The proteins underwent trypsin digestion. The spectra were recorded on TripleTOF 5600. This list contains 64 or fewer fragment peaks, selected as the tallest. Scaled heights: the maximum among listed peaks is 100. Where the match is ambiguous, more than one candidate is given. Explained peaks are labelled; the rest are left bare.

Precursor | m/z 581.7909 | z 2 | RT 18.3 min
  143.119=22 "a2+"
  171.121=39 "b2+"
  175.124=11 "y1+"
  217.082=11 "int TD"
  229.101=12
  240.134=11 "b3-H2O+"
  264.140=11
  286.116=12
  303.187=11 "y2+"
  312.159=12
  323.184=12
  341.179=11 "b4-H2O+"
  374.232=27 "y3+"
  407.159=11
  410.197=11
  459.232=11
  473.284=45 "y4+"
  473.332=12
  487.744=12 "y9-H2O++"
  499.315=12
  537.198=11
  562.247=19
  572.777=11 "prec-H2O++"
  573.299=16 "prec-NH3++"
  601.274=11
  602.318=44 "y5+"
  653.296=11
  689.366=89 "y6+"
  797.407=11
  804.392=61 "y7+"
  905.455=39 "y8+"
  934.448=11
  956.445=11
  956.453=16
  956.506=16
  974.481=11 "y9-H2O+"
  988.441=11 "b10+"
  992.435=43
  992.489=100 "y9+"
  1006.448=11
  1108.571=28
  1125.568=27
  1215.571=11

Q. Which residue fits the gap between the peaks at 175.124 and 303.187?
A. Gap of 128.063 observed, consistent with residue mass 128.059 for glutamine (Q).

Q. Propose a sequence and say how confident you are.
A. GLSTDSEVAQR (confident)

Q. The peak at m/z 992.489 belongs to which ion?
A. That's y9+ at m/z 992.489, in other words the last 9 residues (STDSEVAQR), charge 1+.

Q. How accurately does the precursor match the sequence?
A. A theoretical m/z of 581.7886 puts the error at +4.0 ppm.

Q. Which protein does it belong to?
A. Endoplasmin homolog (LOC100279926, A0A1D6GWE1, Zea mays), residues 53 to 63; it is shared, with other genes numbering 10.